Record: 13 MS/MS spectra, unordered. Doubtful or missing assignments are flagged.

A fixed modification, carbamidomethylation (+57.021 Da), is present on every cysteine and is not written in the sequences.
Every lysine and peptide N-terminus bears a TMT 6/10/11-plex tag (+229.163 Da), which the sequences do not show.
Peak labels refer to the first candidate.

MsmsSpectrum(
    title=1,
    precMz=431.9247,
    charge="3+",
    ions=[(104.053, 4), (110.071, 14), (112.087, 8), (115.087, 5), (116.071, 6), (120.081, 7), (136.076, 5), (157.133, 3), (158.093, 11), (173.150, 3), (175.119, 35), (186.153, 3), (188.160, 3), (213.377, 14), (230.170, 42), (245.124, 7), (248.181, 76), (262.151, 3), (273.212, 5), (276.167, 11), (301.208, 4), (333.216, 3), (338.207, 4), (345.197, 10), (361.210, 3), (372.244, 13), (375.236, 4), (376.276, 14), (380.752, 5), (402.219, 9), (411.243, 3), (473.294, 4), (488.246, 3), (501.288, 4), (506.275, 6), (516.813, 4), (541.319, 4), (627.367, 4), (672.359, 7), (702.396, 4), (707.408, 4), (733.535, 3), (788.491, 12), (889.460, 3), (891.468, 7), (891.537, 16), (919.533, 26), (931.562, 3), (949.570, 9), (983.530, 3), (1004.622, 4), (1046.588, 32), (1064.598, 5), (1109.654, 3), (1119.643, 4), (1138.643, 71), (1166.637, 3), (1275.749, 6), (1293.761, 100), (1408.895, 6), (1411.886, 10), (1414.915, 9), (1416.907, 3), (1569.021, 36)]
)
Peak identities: 112.087 -> Imm-R-NH3, 136.076 -> Imm-Y, 158.093 -> y(1)-NH3, 175.119 -> y(1), 230.170 -> whole tag, 245.124 -> y(2)-NH3, 262.151 -> y(2), 345.197 -> b(1), 375.236 -> y(3), 516.813 -> b(6)^2, 891.537 -> a(5), 919.533 -> b(5), 931.562 -> y(7)-H2O, 949.570 -> y(7), 1119.643 -> b(7), 1293.761 -> precursor
Best candidate: DVYRRLSR
P(correct): 45%
Other contenders: none
Precursor neutral mass: 1292.752 Da

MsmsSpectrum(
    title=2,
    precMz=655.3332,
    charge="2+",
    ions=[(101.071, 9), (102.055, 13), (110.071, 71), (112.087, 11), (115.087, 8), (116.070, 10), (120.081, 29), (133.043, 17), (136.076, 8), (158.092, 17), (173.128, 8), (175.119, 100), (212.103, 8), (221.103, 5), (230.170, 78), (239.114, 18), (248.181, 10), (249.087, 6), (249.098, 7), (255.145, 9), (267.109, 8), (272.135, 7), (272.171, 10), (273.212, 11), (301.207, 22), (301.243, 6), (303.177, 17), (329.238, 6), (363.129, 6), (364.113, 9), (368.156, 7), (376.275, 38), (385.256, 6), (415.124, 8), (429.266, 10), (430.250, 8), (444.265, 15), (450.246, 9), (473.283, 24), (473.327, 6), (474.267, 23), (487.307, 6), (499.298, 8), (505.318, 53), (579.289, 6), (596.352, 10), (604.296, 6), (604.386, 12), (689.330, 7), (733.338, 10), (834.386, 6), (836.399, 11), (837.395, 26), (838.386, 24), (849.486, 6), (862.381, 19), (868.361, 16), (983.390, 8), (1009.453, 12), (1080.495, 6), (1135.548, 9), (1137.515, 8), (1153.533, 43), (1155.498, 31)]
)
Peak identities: no assignments
Best candidate: unassigned
Precursor neutral mass: 1308.652 Da

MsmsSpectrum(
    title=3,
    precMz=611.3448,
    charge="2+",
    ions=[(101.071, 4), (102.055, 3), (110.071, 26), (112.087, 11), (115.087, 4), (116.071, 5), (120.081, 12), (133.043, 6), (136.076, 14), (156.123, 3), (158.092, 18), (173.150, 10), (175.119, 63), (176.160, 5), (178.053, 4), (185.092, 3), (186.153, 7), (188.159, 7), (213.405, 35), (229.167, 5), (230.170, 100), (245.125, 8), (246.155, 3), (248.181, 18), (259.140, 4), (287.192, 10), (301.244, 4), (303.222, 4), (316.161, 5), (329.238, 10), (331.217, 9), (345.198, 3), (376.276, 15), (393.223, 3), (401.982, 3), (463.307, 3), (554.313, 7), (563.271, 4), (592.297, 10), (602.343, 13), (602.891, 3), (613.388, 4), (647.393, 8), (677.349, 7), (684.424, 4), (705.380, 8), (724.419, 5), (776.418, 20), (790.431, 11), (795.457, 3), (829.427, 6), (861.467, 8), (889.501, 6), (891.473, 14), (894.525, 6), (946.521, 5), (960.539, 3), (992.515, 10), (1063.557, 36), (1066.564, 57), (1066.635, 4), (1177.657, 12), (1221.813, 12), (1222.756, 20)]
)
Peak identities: 112.087 -> Imm-R-NH3, 133.043 -> Imm-C(cam), 158.092 -> y(1)-NH3, 175.119 -> y(1), 230.170 -> whole tag, 245.125 -> y(2)-NH3, 303.222 -> a(1), 331.217 -> b(1), 602.343 -> precursor-H2O^2, 677.349 -> b(4), 790.431 -> b(5), 861.467 -> b(6), 891.473 -> y(8), 960.539 -> b(7)
Best candidate: TCVSLAVSR
P(correct): 80%
Other contenders: none
Precursor neutral mass: 1220.675 Da

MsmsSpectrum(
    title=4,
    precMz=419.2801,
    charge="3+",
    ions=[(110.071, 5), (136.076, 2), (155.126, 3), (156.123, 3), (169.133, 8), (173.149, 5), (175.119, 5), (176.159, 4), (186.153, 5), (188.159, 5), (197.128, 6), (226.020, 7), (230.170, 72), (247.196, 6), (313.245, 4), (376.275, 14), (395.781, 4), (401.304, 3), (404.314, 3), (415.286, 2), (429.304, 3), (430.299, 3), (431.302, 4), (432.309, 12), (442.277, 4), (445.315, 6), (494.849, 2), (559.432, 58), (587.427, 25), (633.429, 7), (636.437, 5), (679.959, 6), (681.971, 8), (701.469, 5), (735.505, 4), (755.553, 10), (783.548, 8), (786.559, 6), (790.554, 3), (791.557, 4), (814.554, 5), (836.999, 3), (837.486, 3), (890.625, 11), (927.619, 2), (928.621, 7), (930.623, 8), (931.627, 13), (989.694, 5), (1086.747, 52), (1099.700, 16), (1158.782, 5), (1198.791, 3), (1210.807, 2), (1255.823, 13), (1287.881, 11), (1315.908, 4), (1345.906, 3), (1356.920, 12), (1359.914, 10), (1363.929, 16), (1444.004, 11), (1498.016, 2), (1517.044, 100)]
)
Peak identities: 175.119 -> y(1), 230.170 -> whole tag, 442.277 -> y(4), 559.432 -> a(1), 587.427 -> b(1), 701.469 -> b(2), 786.559 -> a(3), 814.554 -> b(3), 1255.823 -> precursor
Best candidate: KNIPLGR
P(correct): 25%
Other contenders: none
Precursor neutral mass: 1254.818 Da

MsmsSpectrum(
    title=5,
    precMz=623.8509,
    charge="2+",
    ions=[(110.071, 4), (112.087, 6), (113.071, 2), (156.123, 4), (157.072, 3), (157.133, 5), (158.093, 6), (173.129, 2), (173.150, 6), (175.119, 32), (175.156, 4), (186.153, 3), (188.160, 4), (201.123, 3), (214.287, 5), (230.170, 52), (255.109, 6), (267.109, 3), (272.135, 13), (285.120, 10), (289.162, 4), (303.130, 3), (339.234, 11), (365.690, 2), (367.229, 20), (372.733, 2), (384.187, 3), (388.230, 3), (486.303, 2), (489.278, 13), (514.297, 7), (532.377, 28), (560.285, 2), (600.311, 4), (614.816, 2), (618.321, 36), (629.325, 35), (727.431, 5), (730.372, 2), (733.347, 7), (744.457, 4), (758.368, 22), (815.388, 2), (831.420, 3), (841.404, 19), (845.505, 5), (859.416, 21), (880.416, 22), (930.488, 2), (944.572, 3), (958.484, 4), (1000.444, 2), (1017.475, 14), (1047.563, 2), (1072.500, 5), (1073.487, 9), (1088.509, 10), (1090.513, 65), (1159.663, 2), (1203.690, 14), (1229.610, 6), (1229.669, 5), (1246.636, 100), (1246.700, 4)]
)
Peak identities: no assignments
Best candidate: none found
Precursor neutral mass: 1245.687 Da

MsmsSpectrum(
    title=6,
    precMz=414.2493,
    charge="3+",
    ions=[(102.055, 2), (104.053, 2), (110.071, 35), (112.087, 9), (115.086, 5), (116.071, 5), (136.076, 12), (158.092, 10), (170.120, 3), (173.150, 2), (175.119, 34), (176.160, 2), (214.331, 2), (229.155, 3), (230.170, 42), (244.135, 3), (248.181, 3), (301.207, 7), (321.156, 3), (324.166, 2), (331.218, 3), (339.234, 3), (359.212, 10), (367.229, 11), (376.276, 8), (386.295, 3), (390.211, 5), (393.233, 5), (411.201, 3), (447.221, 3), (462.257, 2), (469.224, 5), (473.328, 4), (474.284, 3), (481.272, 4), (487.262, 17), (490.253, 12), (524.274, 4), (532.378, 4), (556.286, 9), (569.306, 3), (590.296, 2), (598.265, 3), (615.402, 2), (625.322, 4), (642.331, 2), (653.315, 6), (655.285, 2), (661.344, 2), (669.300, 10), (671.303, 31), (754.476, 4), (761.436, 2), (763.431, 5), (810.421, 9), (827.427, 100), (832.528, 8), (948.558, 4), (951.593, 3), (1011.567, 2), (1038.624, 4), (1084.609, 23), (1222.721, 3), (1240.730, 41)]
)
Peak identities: 112.087 -> Imm-R-NH3, 158.092 -> y(1)-NH3, 175.119 -> y(1), 230.170 -> whole tag, 244.135 -> y(5)^2, 301.207 -> b(1), 386.295 -> a(2), 390.211 -> y(4), 462.257 -> y(9)-NH3^2, 487.262 -> y(5), 754.476 -> b(5), 810.421 -> y(8)-NH3, 1240.730 -> precursor
Best candidate: ALPSRPGASR
P(correct): 65%
Other contenders: none
Precursor neutral mass: 1239.726 Da

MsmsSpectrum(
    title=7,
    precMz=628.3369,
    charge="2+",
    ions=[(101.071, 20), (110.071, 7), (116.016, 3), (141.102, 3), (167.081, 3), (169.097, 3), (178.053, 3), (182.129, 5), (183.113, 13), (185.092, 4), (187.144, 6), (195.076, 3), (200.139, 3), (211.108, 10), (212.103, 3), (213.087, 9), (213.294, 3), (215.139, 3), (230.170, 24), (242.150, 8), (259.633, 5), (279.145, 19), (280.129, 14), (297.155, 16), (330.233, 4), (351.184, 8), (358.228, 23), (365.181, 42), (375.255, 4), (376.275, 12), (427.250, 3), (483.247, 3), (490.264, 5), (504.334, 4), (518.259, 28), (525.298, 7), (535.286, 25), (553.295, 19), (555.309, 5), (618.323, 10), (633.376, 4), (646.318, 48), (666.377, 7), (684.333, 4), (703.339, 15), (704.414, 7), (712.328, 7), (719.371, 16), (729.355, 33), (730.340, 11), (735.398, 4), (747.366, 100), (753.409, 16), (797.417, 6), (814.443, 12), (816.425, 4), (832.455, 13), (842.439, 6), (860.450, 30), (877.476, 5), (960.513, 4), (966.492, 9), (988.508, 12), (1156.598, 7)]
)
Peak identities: no assignments
Best candidate: none found
Precursor neutral mass: 1254.659 Da

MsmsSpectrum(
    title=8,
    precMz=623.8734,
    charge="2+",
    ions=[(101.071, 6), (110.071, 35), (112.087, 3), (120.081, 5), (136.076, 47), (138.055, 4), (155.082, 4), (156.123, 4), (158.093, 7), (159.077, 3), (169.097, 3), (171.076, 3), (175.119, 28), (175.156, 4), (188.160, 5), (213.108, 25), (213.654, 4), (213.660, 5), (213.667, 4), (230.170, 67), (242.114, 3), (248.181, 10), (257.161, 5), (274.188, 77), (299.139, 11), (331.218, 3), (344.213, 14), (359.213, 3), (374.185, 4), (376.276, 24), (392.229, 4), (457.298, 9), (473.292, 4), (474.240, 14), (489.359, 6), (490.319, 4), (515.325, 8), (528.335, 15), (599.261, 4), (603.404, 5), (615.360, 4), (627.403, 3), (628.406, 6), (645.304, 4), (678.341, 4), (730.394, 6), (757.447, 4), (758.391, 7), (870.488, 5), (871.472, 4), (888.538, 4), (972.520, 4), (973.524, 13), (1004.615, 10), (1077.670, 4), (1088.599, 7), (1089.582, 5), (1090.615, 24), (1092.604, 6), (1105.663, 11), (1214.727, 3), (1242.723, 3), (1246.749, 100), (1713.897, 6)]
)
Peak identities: no assignments
Best candidate: no confident match
Precursor neutral mass: 1245.732 Da

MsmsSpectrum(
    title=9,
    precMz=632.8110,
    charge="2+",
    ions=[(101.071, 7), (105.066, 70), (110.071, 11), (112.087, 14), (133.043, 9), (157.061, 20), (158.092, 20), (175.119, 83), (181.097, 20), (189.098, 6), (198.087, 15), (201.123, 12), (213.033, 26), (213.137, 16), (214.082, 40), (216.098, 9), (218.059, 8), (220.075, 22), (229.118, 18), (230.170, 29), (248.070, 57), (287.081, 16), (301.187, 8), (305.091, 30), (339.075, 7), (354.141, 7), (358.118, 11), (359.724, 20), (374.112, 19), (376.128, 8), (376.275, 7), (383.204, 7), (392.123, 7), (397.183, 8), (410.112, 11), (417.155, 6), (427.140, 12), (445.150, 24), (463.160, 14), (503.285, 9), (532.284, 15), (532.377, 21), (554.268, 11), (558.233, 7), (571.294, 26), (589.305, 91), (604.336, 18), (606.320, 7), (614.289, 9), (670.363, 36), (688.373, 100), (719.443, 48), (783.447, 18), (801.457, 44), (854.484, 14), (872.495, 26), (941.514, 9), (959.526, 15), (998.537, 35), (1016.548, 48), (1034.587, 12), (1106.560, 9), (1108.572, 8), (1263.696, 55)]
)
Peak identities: no assignments
Best candidate: unassigned
Precursor neutral mass: 1263.607 Da

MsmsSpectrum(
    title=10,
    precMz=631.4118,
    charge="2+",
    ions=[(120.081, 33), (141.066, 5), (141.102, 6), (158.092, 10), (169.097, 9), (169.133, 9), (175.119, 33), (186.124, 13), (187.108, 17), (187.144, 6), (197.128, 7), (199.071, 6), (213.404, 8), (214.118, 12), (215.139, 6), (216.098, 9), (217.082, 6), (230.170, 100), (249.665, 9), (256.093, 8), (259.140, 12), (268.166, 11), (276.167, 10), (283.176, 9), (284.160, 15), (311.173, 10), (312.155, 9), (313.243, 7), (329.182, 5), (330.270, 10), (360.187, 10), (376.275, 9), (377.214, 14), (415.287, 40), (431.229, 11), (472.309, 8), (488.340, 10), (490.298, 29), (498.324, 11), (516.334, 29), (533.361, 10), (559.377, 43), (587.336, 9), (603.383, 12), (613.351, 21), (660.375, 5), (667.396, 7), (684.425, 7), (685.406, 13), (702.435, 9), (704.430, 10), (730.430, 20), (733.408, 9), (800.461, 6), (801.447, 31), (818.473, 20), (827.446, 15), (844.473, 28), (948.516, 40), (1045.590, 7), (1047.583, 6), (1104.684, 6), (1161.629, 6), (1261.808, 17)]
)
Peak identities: no assignments
Best candidate: no peptide assigned
Precursor neutral mass: 1260.809 Da

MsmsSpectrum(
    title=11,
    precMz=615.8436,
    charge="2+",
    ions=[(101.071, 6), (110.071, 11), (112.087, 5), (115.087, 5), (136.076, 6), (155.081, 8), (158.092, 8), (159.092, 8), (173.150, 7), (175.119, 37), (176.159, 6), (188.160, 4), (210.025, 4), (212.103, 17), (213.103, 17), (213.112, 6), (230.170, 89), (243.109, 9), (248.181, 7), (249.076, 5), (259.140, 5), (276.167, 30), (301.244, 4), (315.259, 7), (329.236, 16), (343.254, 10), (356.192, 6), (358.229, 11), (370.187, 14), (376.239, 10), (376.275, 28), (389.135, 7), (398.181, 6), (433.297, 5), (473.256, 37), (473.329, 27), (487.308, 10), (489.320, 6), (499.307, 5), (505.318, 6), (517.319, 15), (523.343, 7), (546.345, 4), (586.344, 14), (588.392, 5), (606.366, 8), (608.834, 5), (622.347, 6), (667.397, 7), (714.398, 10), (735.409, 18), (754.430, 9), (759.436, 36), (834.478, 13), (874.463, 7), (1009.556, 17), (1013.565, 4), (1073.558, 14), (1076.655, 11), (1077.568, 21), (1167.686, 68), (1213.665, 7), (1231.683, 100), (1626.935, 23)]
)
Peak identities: no assignments
Best candidate: not identified
Precursor neutral mass: 1229.673 Da

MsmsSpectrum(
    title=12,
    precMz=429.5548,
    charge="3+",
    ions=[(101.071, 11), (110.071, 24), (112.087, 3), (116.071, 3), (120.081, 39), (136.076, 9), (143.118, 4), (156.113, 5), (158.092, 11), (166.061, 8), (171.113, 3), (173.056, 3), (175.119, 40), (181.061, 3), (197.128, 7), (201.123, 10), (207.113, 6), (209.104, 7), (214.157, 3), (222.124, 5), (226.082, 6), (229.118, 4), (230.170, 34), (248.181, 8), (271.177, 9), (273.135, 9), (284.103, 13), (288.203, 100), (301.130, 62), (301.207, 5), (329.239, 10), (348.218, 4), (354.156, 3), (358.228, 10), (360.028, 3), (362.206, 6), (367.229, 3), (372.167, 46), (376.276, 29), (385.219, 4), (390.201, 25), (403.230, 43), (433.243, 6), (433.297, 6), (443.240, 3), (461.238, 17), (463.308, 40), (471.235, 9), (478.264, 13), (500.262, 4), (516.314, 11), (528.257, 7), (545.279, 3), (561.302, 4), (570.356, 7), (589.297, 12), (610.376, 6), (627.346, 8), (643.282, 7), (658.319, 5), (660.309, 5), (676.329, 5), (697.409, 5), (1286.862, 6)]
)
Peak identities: no assignments
Best candidate: unidentified
Precursor neutral mass: 1285.643 Da

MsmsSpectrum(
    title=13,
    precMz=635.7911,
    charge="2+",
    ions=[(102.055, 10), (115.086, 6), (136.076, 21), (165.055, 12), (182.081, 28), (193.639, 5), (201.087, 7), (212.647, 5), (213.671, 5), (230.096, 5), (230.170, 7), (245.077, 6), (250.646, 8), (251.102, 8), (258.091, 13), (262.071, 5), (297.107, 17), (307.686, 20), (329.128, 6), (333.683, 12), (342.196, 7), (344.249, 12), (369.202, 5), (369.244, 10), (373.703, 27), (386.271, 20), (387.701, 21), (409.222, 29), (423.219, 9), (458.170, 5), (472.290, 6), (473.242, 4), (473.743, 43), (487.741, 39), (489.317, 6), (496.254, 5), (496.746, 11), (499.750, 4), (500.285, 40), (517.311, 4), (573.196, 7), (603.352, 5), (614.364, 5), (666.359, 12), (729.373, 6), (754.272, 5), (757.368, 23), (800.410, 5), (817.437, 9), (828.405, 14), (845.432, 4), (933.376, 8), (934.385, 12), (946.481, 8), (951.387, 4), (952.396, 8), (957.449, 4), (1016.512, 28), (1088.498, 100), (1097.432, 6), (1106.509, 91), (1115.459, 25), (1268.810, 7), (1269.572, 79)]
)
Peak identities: no assignments
Best candidate: unknown
Precursor neutral mass: 1269.568 Da

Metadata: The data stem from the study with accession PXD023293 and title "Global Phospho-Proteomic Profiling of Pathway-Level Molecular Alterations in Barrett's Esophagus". Taxonomy: Homo sapiens. Protein digestion was performed with trypsin. The spectra were recorded on Q Exactive HF-X. Processing: isotope clusters collapsed and converted to charge 1; other peaks left as measured.